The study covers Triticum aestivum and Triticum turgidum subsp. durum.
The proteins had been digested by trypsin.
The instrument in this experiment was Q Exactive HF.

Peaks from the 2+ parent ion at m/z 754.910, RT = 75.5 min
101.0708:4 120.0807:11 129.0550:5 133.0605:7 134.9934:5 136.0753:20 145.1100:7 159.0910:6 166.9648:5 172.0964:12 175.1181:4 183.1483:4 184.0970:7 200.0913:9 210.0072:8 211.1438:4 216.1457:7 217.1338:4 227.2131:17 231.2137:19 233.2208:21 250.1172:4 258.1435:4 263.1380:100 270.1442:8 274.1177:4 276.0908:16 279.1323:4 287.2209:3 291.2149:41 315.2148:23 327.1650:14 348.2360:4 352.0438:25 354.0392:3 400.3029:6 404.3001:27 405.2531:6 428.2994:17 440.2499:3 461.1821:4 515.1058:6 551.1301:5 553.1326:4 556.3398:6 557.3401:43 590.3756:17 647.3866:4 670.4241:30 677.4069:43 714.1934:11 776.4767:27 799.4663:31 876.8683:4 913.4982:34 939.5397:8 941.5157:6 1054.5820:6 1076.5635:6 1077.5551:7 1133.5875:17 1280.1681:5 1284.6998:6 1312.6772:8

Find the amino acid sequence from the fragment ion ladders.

Neutral mass 1507.805 Da (precursor m/z 754.910, 2+).

b ladder as read from the N-terminus, with a proton (1.007) as the base:
b1 216.1457: +215.1384 = A with the terminal +144.10
b2 315.2148: +99.0691 = V
b3 428.2994: +113.0846 = L/I
b4 557.3401: +129.0407 = E
b5 670.4241: +113.0840 = L/I
b6 799.4663: +129.0422 = E
b7 913.4982: +114.0319 = N
b8 1076.5635: +163.0653 = Y
b9 1133.5875: +57.0240 = G
Last b ion to whole peptide (MH+, less water): 357.21 = a gap, left open

Combined: (itraq4)-AVLELENYG[gap 357.21]. These steps give only the mass of each gap. Any L could be I.

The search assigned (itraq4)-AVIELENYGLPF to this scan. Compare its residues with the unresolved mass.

- LPF: calculated 357.205, observed 357.21
Whole peptide: calculated 1507.804 Da, measured 1507.805.

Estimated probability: 0.99
Peak identities: {"263.1380": "y2", "557.3401": "b4", "913.4982": "b7", "799.4663": "b6", "670.4241": "b5", "315.2148": "b2", "136.0753": "imm. Y", "1133.5875": "b9", "428.2994": "b3", "120.0807": "imm. F", "216.1457": "b1", "145.1100": "cleaved tag", "400.3029": "a3", "1076.5635": "b8", "183.1483": "int LP-CO", "211.1438": "int LP", "287.2209": "a2"}